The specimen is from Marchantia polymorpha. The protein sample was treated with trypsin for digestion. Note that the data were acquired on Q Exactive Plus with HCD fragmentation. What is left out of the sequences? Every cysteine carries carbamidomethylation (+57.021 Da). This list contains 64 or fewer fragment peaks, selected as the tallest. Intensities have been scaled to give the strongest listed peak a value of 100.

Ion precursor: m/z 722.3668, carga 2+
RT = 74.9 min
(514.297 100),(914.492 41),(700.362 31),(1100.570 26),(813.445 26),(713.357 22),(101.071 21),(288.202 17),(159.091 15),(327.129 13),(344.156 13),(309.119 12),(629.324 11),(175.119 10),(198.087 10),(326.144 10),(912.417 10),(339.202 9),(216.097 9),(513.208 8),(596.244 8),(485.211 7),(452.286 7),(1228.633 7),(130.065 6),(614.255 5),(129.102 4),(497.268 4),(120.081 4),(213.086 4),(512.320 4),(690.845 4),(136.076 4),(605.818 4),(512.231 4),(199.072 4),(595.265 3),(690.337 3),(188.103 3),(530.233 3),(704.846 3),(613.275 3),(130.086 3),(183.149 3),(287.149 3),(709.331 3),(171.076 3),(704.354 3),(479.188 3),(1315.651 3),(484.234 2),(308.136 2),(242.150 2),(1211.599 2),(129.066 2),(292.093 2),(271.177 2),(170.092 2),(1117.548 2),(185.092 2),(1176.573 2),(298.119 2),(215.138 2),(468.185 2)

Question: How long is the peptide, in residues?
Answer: Number of residues: 12.

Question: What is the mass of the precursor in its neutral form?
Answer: Using (m/z − 1.00728) × 2, the mass is 1442.719 Da.

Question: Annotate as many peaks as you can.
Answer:
ion	m/z
a1	101.07
imm. W	159.09
y1	175.12
int. DP-CO	185.09
a2	188.10
b2-H2O	198.09
b2-NH3	199.07
int. DP	213.09
int. TI	215.14
b2	216.10
y2-NH3	271.18
y2	288.20
b3-H2O	326.14
b3-NH3	327.13
b3	344.16
y4-NH3	497.27
b4-NH3	513.21
y4	514.30
b4	530.23
y10-H2O(2+)	605.82
b5-H2O	613.28
b5-NH3	614.26
y5	629.32
y6	700.36
parent-H2O(2+)	713.36
y7	813.45
b8-H2O	912.42
y8	914.49
y9	1100.57
y10-NH3	1211.60
y10	1228.63
y11	1315.65

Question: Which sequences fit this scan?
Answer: QSQWTIADPELR, confident

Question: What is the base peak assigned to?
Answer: At m/z 514.297 the ion is y4, which denotes the last 4 residues (PELR), charge 1+.